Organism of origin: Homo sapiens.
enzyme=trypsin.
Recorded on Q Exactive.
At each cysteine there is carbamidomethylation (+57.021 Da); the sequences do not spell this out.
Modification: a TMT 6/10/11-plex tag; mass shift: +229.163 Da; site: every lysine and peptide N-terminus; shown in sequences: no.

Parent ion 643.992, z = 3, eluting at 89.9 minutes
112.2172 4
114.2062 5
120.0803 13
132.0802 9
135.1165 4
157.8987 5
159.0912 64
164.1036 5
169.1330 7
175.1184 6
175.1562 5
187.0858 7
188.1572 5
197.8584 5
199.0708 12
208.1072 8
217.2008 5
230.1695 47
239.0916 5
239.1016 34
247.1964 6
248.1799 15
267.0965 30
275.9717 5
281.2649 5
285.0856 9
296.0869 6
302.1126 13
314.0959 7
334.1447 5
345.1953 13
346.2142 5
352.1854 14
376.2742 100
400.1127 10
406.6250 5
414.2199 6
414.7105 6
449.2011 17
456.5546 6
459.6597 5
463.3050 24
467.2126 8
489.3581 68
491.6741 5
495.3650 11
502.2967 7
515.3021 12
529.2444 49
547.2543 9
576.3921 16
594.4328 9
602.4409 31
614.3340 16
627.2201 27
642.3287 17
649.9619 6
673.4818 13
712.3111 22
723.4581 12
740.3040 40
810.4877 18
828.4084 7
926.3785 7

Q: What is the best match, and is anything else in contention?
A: DS(+79.97)DIWDDTALIK (99%)

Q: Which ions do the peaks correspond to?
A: 159.09 [Imm-W] | 230.17 [whole tag] | 302.11 [WD internal] | 345.20 [b1] | 376.27 [y1] | 414.22 [b2-H3PO4] | 489.36 [y2] | 529.24 [b3-H3PO4] | 602.44 [y3] | 627.22 [b3] | 642.33 [b4-H3PO4] | 673.48 [y4] | 712.31 [a4] | 740.30 [b4] | 828.41 [b5-H3PO4] | 926.38 [b5]

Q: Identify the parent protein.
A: Survival motor neuron protein (SMN1, Q16637), residues 30 to 41.

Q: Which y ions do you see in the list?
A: y1, y2, y3 and y4.